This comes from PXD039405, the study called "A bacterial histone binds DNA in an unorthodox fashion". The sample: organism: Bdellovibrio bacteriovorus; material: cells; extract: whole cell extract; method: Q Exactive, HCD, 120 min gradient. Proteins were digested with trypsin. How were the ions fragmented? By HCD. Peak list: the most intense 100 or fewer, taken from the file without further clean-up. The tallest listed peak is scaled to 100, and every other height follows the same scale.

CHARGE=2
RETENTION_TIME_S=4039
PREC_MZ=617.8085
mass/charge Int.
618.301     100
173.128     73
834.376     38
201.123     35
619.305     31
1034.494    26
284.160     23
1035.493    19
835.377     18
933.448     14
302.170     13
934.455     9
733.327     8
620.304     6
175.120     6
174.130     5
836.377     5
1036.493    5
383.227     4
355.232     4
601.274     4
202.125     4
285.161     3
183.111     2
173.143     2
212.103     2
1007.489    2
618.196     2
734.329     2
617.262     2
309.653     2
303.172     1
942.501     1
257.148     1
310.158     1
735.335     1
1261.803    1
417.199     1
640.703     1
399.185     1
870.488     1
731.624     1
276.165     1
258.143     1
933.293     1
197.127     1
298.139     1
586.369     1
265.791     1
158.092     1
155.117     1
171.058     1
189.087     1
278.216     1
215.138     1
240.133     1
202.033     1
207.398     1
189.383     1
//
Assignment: SITVTDPNMTR
Certainty: 0.99
Lower-ranked matches: n/a
Theoretical neutral mass: 1233.6023 Da
Precursor error: +0.1 ppm
Matched intensity: 66%
Cleavages seen: 7 of 10
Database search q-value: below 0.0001
Protein match: UDP-glucose 4-epimerase (capE, Q6MME2)
Position in protein: 190-200
Species: Bdellovibrio bacteriovorus
Neutral mass: 1233.602 Da
Peak assignments: 158.092 [y1-NH3]; 173.128 [a2]; 174.130 [a2 isotope]; 175.120 [y1]; 183.111 [b2-H2O]; 197.127 [internal IT-H2O]; 201.123 [b2]; 202.125 [b2 isotope]; 212.103 [internal PN]; 215.138 [internal IT]; 276.165 [y2]; 284.160 [b3-H2O]; 285.161 [b3-H2O isotope]; 302.170 [b3]; 303.172 [b3 isotope]; 309.653 [y5^2]; 383.227 [b4-H2O]; 417.199 [internal TVTD]; 601.274 [y5-NH3]; 733.327 [y6]; 734.329 [y6 isotope]; 735.335 [y6 2nd isotope]; 834.376 [y7]; 835.377 [y7 isotope]; 836.377 [y7 2nd isotope]; 933.448 [y8]; 934.455 [y8 isotope]; 1034.494 [y9]; 1035.493 [y9 isotope]; 1036.493 [y9 2nd isotope]